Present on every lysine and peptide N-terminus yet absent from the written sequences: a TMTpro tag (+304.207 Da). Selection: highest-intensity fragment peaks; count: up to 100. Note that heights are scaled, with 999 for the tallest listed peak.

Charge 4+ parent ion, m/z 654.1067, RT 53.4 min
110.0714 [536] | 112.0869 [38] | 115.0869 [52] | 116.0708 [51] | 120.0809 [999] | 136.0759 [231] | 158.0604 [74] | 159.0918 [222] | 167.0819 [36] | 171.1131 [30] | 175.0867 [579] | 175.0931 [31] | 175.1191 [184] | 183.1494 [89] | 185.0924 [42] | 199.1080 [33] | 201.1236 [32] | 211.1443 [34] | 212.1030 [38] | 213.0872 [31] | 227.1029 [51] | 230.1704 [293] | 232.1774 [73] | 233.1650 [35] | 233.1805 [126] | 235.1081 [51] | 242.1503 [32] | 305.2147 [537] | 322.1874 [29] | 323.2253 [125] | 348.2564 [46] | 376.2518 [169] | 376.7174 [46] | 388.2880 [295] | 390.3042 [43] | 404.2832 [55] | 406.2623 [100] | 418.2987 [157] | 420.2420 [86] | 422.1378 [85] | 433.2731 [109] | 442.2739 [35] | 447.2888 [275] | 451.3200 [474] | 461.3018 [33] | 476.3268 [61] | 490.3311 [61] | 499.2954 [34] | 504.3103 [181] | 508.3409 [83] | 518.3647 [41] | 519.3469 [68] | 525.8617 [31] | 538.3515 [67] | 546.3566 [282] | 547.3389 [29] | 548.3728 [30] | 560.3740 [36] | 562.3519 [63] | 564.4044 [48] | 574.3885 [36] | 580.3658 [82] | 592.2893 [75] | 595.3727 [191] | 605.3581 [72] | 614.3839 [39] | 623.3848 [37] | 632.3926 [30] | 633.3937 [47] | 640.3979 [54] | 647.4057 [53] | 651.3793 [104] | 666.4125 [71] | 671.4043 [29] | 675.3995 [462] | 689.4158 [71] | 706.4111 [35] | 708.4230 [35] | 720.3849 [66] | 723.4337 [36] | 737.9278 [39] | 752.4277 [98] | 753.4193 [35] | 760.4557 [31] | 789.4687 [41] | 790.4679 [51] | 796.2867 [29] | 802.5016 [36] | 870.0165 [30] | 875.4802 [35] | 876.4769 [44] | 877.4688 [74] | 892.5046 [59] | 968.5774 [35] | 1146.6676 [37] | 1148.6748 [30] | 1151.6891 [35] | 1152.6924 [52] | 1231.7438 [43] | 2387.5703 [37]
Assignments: 136.08 imm. Y; 159.09 imm. W; 305.21 intact tag; 348.26 a1; 376.25 b1; 433.27 b2; 447.29 y5 2+; 451.32 y1; 518.36 a3; 546.36 b3; 564.40 y2; 647.41 a4; 675.40 b4
Peptide call: AGIEQEGYWLPGDEISIK
Estimated probability: 0.90
Calculated mass: 2612.3983 Da; Precursor mass error: -0.2 ppm; Matched intensity: 29%; Neutral mass: 2612.398 Da; Order not fixed by the main ion series: Q5-D13, E14-S16

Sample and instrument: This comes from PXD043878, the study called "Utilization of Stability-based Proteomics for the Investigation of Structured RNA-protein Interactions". The biological source of the sample is Homo sapiens. Sample details: strain: LNCaP; material: nuclear lysate. Proteins were digested with trypsin. These are HCD spectra acquired on Orbitrap Exploris 480.